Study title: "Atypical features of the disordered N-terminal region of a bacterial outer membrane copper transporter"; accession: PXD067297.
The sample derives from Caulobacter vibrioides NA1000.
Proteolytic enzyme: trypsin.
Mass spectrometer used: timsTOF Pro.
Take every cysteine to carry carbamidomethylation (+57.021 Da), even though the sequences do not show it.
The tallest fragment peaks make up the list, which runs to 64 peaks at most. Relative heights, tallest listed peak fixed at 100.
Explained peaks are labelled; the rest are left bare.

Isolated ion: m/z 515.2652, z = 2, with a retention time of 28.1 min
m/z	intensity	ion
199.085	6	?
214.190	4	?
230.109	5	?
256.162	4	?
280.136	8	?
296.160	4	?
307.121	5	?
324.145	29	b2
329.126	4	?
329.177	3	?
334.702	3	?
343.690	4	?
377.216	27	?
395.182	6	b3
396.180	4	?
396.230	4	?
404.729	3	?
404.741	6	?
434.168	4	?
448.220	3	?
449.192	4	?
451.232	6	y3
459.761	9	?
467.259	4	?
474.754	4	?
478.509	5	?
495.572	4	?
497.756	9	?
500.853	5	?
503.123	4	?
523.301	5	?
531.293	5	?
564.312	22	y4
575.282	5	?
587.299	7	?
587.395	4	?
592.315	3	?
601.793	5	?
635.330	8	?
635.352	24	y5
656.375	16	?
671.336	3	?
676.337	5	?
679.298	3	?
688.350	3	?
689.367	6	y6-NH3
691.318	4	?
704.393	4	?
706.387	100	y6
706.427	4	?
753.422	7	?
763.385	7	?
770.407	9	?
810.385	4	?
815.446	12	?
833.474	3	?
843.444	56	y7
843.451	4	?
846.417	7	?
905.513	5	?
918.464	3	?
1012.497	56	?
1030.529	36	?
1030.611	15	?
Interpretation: WHAAIFER
P(correct): 99%
Monoisotopic mass: 1028.5192 Da | Error: -3.3 ppm | Matched intensity: 38% | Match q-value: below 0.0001 | Precursor neutral mass: 1028.516 Da | Cleavage: one end was not made by the enzyme | Order not fixed by the main ion series: F6-R8